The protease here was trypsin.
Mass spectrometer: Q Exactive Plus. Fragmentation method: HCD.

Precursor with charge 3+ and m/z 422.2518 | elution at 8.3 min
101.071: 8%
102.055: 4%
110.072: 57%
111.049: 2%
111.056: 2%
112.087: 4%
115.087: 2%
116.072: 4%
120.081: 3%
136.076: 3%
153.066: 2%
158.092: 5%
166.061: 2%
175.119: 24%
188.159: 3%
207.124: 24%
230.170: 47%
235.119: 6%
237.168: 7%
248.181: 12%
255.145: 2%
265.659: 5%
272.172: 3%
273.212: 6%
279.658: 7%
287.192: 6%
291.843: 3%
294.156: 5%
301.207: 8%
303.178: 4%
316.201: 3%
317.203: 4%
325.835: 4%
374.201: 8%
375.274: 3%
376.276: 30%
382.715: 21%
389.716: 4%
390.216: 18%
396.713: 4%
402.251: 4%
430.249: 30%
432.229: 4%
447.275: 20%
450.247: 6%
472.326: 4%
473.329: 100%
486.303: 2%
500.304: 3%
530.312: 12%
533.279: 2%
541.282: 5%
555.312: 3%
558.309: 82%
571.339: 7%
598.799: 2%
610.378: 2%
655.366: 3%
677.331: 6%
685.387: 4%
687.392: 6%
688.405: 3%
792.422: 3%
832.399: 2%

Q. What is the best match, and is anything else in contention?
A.
1. [TMT6plex]-AEQPHPK[TMT6plex] 98%

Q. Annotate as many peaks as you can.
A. 101.071: immonium Q; 102.055: immonium E; 110.072: immonium H; 207.124: int PH-CO; 230.170: intact tag; 235.119: int PH; 237.168: y2²⁺; 273.212: a1; 301.207: b1; 376.276: y1; 396.713: b5²⁺; 402.251: a2; 430.249: b2; 473.329: y2; 530.312: a3; 541.282: b3-NH3; 558.309: b3; 655.366: b4; 792.422: b5

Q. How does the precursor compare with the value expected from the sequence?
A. With a calculated m/z of 422.2520, the error comes to -0.4 ppm.

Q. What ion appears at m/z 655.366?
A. The ion observed at m/z 655.366 is b4. It represents the first 4 residues (AEQP), charge 1+.